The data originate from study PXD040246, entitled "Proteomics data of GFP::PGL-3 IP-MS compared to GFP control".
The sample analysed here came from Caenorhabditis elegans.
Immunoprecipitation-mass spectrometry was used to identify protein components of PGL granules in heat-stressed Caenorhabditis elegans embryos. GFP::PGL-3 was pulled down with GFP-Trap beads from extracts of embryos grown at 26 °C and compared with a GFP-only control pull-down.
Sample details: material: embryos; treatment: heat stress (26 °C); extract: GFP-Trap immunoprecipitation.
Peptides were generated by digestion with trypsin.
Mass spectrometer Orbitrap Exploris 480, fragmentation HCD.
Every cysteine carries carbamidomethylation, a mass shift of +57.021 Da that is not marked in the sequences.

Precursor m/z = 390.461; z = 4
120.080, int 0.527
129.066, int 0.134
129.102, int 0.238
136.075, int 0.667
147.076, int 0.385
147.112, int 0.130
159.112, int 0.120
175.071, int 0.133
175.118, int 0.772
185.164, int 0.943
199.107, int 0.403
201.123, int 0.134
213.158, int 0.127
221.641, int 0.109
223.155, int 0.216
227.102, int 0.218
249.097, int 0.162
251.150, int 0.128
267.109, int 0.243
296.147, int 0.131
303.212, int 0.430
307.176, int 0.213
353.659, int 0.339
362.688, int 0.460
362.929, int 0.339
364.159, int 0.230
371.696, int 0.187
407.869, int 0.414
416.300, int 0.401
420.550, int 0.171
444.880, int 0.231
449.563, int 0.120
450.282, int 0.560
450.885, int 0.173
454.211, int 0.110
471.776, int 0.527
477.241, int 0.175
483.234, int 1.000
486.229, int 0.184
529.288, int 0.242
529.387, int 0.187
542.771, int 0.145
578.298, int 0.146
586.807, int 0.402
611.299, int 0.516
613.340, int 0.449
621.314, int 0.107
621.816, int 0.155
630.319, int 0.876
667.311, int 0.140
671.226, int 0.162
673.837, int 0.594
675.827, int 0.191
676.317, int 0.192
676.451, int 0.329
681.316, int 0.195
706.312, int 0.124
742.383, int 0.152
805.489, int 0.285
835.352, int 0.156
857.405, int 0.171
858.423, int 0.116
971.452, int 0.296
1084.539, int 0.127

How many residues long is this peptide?
13 residues in total.

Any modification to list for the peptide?
No, none.

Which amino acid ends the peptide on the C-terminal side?
Arginine, written R.

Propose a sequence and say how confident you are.
LVSSDDHEFIIKR (99%)

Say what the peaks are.
185.164 -> a2, 630.319 -> y10²⁺, 175.118 -> y1, 673.837 -> y11²⁺, 120.080 -> imm(F), 471.776 -> y7²⁺, 303.212 -> y2, 586.807 -> y9²⁺, 416.300 -> y3, 676.451 -> y5, 805.489 -> y6, 529.288 -> y8²⁺, 529.387 -> y4, 420.550 -> y10³⁺, 621.816 -> y10-NH3²⁺, 578.298 -> y9-NH3²⁺, 213.158 -> b2, 449.563 -> y11³⁺, 621.314 -> y10-H2O²⁺

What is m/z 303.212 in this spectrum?
The peak at m/z 303.212 comes from y2, that is, the last 2 residues (KR), charge 1+.

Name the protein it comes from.
Elongin-C (elc-1, Q9BKS1), residues 33 to 45.